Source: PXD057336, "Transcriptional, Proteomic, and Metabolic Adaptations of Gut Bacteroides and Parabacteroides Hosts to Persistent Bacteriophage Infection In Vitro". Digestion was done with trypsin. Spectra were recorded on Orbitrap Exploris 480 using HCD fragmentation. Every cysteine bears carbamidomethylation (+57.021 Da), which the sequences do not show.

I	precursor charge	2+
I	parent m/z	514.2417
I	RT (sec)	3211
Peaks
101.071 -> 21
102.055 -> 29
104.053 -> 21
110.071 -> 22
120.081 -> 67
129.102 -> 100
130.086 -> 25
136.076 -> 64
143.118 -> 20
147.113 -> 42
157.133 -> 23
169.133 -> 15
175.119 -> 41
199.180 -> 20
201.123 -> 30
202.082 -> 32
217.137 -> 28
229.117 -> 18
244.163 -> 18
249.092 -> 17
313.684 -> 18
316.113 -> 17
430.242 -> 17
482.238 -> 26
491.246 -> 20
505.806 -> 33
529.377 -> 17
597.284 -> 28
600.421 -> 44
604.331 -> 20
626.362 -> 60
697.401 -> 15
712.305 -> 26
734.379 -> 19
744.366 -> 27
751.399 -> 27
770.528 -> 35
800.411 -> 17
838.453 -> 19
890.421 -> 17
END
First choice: M[Oxidation]EFLTNEK (99%)
Modifications: oxidation on M1
Calculated monoisotopic mass: 1026.4692 Da
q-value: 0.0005
Neutral mass: 1026.469 Da
Peak assignments:
E immonium	102.055
M immonium	104.053
F immonium	120.081
y1-H2O	129.102
y1-NH3	130.086
y1	147.113
a2	249.092
y4	491.246
y5	604.331
y6-NH3	734.379
y6	751.399
Probably mixed in: GKGAPEGFVAPVTPGR, 3+, precursor 513.95. Ions: y1 175.119, y4 430.242, y6 626.362, y7 697.401, b8 744.366